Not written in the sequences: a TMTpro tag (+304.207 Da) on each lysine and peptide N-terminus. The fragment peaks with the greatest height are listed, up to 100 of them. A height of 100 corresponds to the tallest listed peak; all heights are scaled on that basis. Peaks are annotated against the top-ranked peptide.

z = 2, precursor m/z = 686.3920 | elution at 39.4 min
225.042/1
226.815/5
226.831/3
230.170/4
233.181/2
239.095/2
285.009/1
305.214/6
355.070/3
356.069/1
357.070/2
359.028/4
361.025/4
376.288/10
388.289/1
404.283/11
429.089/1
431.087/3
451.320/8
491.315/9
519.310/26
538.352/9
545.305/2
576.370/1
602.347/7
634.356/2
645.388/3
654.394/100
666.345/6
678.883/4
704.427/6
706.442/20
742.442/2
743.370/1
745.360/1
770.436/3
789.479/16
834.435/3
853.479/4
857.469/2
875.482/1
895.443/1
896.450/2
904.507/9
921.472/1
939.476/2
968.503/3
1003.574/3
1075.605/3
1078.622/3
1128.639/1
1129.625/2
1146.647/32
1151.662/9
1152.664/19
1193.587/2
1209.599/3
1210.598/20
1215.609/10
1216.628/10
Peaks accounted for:
cleaved tag	305.21
a1	376.29
b1	404.28
y1	451.32
a2	491.32
b2	519.31
y2	538.35
b3-CH4SO	602.35
precursor-CH4SO++	654.39
b3	666.35
y4	706.44
b5-CH4SO	770.44
y5-CH4SO	789.48
b5	834.44
y5	853.48
b6-CH4SO	857.47
y6-CH4SO	904.51
b6	921.47
y6	968.50
Shortlist:
  VDM[+15.9949]PASK (prob. 0.99)
Formula: C47[13C]14H104N10[15N]4O18S; Calculated monoisotopic mass: 1370.7725 Da; Precursor error: -2.2 ppm; Explained intensity: 58%; Bonds covered: 5 of 6; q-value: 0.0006; Observed mass: 1370.769 Da; Residues whose order the peaks leave open: P4-A5

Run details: The origin of the sample is Bdellovibrio bacteriovorus HD100. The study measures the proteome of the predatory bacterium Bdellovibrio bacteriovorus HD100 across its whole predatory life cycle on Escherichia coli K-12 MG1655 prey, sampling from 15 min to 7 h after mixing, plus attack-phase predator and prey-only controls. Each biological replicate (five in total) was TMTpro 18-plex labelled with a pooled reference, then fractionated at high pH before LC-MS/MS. Sample details: strain: HD100 and K-12 MG1655; material: cell pellet; genotype: wild type; medium: Ca/HEPES buffer. Enzyme: trypsin. Spectra were acquired on Orbitrap Fusion Lumos.